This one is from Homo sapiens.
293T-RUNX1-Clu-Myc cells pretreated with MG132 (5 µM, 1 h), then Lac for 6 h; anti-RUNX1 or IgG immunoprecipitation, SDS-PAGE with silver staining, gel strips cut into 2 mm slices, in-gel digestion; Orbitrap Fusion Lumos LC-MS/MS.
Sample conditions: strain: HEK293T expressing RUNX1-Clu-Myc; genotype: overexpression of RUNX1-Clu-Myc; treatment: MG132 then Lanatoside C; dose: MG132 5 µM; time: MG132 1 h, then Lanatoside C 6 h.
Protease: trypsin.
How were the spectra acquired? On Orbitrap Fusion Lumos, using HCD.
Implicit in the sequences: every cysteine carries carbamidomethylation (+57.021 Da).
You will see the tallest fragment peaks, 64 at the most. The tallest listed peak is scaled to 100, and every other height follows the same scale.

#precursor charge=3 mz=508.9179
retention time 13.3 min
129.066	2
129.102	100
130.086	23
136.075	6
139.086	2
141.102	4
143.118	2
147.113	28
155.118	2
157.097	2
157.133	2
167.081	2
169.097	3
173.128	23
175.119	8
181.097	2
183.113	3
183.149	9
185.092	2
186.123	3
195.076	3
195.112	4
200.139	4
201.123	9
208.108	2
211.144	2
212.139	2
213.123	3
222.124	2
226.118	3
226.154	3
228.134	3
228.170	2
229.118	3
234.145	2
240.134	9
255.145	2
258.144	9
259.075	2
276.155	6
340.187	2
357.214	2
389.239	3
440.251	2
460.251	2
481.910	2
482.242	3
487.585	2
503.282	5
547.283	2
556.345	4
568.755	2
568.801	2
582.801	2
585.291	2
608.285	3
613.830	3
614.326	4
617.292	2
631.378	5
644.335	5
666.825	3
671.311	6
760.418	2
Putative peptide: KVEM(+15.99)M(+15.99)NEKNLEK (firm)
Formula: C62H109N17O23S2 | Calculated mass: 1523.7324 Da | Error: -0.3 ppm | Share of listed intensity explained: 53% | Backbone bonds with an ion: 8 of 11 | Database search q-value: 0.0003 | Source protein: Cytoplasmic 60S subunit biogenesis factor ZNF622 (ZNF622, Q969S3) | Position in protein: 105-116 | Observed mass: 1523.732 Da | Residues the ladder does not order: K1-V2, M4-N6
Peak assignments: y1-H2O 129.102; y1-NH3 130.086; y1 147.113; b2-NH3 211.144; b2 228.170; y2-H2O 258.144; y2 276.155; b3-NH3 340.187; b3 357.214; y3 389.239; b4-CH4SO 440.251; precursor-CH4SO³⁺ 487.585; y4 503.282; b9²⁺ 568.755; y5 631.378; y6 760.418